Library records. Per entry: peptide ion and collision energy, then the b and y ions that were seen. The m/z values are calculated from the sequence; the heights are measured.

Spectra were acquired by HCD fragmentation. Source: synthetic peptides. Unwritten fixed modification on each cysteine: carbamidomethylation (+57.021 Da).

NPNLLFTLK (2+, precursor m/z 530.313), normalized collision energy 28
147.113 17 y1+
212.103 22 b2+
260.197 14 y2+
326.146 6 b3+
361.245 25 y3+
439.230 6 b4+
473.292 100 y8++
508.313 40 y4+
552.314 4 b5+
621.397 42 y5+
699.382 2 b6+
734.481 29 y6+
800.430 2 b7+
848.524 26 y7+
945.577 6 y8+

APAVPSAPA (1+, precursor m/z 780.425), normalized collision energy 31
169.097 34 b2+
187.108 63 y2+
240.134 64 b3+
258.145 46 y3+
339.203 46 b4+
442.230 100 y5+
523.287 24 b6+
541.298 14 y6+
594.325 40 b7+

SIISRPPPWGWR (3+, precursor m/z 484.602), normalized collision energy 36
175.119 16 y1+
201.123 18 b2+
351.180 3 y5++
399.706 8 y6++
418.220 7 y3+
448.232 10 y7++
526.283 4 y8++
557.341 5 b5+
569.799 27 y9++
604.299 7 y4+
626.341 100 y10++
701.352 15 y5+
798.405 10 y6+
895.457 57 y7+

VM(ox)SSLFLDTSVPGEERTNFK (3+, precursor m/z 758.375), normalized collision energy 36
147.113 10 y1+
247.111 16 b2+
294.181 3 y2+
334.143 5 b3+
397.711 3 y6++
408.224 3 y3+
509.272 2 y4+
534.259 3 b5+
539.270 24 y9++
588.804 1 y10++
665.373 6 y5+
681.328 5 b6+
794.412 13 b7+
870.434 1 y15++
909.439 2 b8+
923.458 2 y7+
980.480 10 y8+
1010.486 2 b9+
1077.532 100 y9+
1176.601 6 y10+
1263.633 6 y11+
1364.680 8 y12+
1479.707 7 y13+
1592.792 4 y14+

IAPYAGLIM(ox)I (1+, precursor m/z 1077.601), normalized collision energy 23
279.137 7 y2+
392.221 7 y3+
445.245 1 b4+
505.305 2 y4+
516.282 5 b5+
562.327 11 y5+
573.303 7 b6+
633.364 15 y6+
686.387 52 b7+
796.427 1 y7+
799.471 67 b8+
893.480 100 y8+
946.507 31 b9+
964.517 4 y9+

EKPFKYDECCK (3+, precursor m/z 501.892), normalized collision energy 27
307.143 1 y2+
437.657 1 y6++
467.174 2 y3+
501.705 6 y7++
575.239 7 y8++
596.217 4 y4+
623.765 100 y9++
711.244 5 y5+
874.307 8 y6+
1002.402 6 y7+
1149.470 2 y8+

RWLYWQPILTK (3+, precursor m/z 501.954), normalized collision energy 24
147.113 2 y1+
248.160 5 y2+
286.194 15 y5++
361.245 8 y3+
403.211 13 b5++
443.263 2 y7++
456.272 23 b3+
467.240 3 b6++
474.329 3 y4+
571.381 100 y5+
619.335 73 b4+
679.374 2 b10++
699.440 7 y6+
805.414 25 b5+
885.519 5 y7+
933.473 8 b6+

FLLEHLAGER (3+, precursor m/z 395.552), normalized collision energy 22
175.119 4 y1+
261.160 12 b2+
341.685 34 y6++
361.183 7 y3+
406.206 11 y7++
432.220 17 y4+
462.749 100 y8++
519.291 45 y9++
545.304 12 y5+
640.345 2 b5+
682.363 7 y6+
811.406 3 y7+

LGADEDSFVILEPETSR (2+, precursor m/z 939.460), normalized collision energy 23
486.219 7 b5+
589.294 100 y5+
601.246 9 b6+
718.337 62 y6+
831.421 62 y7+
835.347 16 b8+
934.415 42 b9+
944.505 73 y8+
1043.573 40 y9+
1047.499 28 b10+
1160.583 29 b11+
1190.642 10 y10+
1277.674 18 y11+
1289.626 40 b12+
1392.701 10 y12+
1521.743 6 y13+